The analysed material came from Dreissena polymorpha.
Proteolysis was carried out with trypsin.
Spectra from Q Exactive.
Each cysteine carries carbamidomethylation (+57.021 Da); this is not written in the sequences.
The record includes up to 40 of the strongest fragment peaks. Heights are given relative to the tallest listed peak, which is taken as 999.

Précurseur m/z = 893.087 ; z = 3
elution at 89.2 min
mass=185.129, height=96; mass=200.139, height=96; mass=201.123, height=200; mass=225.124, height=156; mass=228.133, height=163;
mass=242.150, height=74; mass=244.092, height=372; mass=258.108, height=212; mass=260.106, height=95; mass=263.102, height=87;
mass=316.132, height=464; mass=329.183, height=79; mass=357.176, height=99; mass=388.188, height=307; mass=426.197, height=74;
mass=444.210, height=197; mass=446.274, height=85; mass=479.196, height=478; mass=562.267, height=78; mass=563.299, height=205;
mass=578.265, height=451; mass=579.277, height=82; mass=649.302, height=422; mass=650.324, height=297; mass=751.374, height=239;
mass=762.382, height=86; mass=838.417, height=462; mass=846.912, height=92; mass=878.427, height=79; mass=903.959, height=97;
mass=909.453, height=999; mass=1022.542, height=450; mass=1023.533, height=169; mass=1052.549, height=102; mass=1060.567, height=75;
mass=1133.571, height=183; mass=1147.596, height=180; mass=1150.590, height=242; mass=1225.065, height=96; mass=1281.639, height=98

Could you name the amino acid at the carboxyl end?
K, lysine.

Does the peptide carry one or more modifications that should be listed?
Yes, the peptide bears acetylation on the N-terminus.

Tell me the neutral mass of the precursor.
2676.239 Da, calculated as (m/z − 1.00728) × 3.

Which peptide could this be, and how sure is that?
[Acetyl]-LCYVALDFDQEMQIASTSSSLEK
Confidence: strong, 90%

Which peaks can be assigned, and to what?
909.453 is y9 | 479.196 is b3 | 316.132 is b2 | 838.417 is y8 | 578.265 is b4 | 1022.542 is y10 | 649.302 is b5 | 244.092 is int DQ | 650.324 is y6 | 1150.590 is y11 | 751.374 is y7 | 258.108 is int QE | 563.299 is y5 | 201.123 is int SL | 1133.571 is y11-NH3 | 1281.639 is y12 | 185.129 is int AL | 260.106 is int MQ | 263.102 is int DF | 762.382 is b6 | 242.150 is int QI

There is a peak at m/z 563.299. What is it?
m/z 563.299 is due to y5, that is, the last 5 residues (SSLEK), charge 1+.